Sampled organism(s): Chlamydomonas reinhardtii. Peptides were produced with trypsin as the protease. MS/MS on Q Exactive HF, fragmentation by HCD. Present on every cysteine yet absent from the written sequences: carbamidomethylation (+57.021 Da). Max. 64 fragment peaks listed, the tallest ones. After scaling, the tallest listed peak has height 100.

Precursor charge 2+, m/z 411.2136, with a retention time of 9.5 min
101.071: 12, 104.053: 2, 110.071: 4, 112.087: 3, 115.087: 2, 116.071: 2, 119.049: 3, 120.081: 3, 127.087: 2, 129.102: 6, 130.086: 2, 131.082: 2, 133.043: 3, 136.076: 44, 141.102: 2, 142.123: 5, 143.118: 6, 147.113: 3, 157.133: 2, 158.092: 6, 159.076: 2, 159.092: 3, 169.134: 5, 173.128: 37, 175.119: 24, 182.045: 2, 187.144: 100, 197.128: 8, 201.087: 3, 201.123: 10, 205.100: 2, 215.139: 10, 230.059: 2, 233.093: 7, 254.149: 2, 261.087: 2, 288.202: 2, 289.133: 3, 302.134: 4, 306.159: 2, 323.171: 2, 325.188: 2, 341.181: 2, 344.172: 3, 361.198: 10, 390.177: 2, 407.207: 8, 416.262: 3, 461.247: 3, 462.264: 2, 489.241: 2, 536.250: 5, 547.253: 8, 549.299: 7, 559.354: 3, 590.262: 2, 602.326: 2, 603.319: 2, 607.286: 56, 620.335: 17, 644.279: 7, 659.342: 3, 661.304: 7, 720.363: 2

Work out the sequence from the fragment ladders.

The precursor appears at m/z 411.2136 with charge 2+; its neutral mass is 820.413 Da.

The y ladder begins at 19.018 (water plus a proton) and is read from the C-terminus:
y1 175.119: +156.101 = R
y2 306.159: +131.040 = M
y3 407.207: +101.048 = T
y4 536.250: +129.043 = E
y5 607.286: +71.036 = A
Taking the last y ion from MH+ leaves 214.13 = tentatively L/I + T, order unknown

Together the steps give [gap 214.13]AETMR, with each open stretch written as its mass.

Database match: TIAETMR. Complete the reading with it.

214.13 = TI (calculated 214.132)
Whole peptide: calculated 820.411 Da, measured 820.413.

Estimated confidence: 0.99
Marked peaks:
y1+: 175.119
y2+: 306.159
y3+: 407.207
y4+: 536.250
y5+: 607.286
b2+: 215.139
y1-NH3+: 158.092
y2-NH3+: 289.133
y3-NH3+: 390.177
y5-NH3+: 590.262
b2-H2O+: 197.128
a2+: 187.144
internal AE: 201.087
internal TM-CO: 205.100
internal TM: 233.093
internal AET: 302.134
imm. M: 104.053
imm. R-NH3: 112.087